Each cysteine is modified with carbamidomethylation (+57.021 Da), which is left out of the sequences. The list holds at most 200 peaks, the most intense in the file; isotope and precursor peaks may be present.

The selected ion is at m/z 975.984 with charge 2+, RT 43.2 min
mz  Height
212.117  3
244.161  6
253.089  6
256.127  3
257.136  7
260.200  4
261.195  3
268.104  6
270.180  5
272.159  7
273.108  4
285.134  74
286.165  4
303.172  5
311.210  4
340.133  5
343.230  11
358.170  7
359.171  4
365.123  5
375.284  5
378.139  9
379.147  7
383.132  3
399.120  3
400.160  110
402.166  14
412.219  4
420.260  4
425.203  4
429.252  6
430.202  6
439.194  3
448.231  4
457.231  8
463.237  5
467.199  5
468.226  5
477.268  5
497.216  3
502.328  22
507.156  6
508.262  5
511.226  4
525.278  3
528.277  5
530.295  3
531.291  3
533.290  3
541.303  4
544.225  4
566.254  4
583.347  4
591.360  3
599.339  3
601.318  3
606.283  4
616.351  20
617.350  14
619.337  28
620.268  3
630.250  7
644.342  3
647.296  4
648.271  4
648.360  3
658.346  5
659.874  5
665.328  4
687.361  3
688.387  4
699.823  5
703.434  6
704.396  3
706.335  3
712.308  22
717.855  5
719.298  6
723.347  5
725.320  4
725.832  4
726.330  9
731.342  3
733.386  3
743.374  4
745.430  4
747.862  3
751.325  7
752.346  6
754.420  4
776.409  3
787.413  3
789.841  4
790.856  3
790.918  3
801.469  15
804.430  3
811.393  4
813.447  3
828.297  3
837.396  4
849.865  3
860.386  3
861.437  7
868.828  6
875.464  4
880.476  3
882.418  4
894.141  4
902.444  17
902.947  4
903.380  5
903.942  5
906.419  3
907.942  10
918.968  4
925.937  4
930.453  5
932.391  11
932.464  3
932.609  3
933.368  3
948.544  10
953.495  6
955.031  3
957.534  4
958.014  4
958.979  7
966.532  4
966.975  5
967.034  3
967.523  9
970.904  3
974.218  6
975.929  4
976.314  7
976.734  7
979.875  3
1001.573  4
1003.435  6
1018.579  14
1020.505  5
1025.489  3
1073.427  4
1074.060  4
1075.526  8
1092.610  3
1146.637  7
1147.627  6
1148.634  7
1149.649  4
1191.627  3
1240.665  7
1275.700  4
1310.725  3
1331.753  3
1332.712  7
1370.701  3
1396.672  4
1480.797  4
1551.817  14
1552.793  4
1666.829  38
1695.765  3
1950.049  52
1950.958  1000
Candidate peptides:
* FHDPSGAGYAFLADEILK (prob. 90%)
PTMs: none | Cleavages seen: 12 of 17 | Species: Caulobacter vibrioides | Precursor neutral mass: 1949.953 Da | Stretches of unproven order: S5-A7, G8-Y9, A13-D14, L17-K18
Annotation: 257.14 = a2 | 260.20 = y2 | 285.13 = b2 | 400.16 = b3 | 439.19 = internal GYAF | 497.22 = b4 | 502.33 = y4 | 599.34 = y5-H2O | 688.39 = y6 | 712.31 = b7 | 725.32 = b14²⁺ | 751.33 = b8-H2O | 776.41 = y15²⁺ | 789.84 = b15²⁺ | 801.47 = y7 | 837.40 = b16-H2O²⁺ | 902.44 = y17²⁺ | 902.95 = y17²⁺ M+1 | 932.39 = b9 | 948.54 = y8 | 966.98 = prec-H2O²⁺ | 1001.57 = y9-H2O | 1003.44 = b10 | 1551.82 = y15 | 1666.83 = y16 | 1950.96 = prec

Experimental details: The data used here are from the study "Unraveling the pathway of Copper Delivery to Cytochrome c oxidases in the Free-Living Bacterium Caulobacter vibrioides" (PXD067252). The analysed material came from Caulobacter vibrioides NA1000. Digestion: trypsin. Note that the instrument was timsTOF Pro.